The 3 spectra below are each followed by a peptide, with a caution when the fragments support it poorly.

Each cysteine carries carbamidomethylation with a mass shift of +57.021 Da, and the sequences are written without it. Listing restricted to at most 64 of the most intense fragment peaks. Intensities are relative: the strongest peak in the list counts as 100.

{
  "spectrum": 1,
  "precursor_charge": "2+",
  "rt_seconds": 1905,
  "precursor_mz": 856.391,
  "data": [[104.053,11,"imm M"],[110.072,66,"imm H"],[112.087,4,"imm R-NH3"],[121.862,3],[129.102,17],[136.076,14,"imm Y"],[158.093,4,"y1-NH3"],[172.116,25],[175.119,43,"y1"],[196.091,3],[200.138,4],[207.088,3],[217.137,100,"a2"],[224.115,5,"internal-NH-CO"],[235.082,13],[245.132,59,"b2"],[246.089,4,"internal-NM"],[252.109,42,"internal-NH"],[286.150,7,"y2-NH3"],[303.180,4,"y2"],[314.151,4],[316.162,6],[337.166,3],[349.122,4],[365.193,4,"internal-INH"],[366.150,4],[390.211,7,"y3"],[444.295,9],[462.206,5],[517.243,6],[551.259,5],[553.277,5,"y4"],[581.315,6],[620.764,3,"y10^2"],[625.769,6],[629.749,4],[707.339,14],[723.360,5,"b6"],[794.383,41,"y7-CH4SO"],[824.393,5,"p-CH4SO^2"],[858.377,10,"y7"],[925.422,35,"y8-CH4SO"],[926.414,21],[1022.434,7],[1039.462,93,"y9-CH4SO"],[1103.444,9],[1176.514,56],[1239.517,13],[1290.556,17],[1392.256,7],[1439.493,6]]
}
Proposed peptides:
* MIINHNMSAM[Oxidation]YSQR (confidence 80%)
* MIINHNM[Oxidation]SAMYSQR (confidence 20%)
Protein: Flagellin (HMPREF9195_00385, A0AA87NND2)

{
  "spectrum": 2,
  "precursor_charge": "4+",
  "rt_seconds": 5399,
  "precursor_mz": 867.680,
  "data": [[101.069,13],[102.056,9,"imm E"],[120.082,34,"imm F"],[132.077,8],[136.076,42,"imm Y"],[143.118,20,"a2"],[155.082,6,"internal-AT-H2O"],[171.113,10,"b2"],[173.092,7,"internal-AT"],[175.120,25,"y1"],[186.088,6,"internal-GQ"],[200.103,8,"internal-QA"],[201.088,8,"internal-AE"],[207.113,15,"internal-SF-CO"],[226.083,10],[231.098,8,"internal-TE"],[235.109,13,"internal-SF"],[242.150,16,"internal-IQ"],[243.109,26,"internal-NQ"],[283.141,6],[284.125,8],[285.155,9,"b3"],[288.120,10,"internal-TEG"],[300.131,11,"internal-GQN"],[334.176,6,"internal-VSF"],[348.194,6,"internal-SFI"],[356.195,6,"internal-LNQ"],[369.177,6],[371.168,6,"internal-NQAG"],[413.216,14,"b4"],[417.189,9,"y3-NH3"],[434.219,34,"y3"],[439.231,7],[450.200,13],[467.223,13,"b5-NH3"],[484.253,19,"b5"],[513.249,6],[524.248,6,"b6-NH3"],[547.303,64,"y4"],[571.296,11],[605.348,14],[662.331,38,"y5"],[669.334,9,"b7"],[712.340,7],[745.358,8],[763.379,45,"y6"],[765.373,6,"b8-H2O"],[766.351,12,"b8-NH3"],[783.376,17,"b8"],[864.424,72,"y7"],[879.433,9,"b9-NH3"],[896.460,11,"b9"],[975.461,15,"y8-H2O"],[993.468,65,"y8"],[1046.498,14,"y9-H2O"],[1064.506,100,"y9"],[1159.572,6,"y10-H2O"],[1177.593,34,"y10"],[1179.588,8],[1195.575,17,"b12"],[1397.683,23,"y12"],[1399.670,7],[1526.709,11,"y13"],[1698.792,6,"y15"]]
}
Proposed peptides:
* GLNQAGQNIQNGVSFIQATEGYLAETTDIMQR (confidence 99%)
Modifications: none; Bond coverage: 20 of 31; Protein: Flagellin (HMPREF9195_00385, A0AA87NND2); Order taken from the database: G1-L2, G6-Q7, Q10-G12, V13-Q17, A18-T19, G21-Y22, M30-Q31

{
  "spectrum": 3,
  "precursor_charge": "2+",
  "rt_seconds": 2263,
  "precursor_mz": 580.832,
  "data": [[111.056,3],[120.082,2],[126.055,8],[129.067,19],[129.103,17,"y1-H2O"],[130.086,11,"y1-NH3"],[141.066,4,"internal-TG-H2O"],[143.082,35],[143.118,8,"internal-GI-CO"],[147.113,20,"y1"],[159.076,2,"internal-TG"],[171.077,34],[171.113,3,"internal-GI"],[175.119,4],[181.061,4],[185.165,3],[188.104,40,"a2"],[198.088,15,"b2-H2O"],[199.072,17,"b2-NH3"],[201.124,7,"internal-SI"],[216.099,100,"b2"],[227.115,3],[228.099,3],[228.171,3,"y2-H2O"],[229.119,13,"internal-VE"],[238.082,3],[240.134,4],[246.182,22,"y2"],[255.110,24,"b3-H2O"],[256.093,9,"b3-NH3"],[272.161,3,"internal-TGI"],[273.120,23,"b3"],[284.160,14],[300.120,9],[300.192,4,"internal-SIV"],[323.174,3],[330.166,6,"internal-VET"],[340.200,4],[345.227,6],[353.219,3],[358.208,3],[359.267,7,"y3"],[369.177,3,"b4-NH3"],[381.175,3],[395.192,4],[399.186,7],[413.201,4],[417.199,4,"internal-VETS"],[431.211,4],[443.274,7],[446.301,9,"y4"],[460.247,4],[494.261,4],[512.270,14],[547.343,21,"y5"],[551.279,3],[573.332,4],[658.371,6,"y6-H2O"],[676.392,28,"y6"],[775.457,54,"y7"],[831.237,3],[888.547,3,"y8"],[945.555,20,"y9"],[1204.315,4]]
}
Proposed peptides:
* NTGIVETSIVK (confidence 99%)
Modifications: none; Bond coverage: 9 of 10; Protein: Flagellin (HMPREF9195_00385, A0AA87NND2); Order taken from the database: N1-T2

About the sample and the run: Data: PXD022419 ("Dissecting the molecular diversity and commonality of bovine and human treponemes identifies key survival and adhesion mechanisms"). Proteins were digested with trypsin. Acquisition instrument: Q Exactive.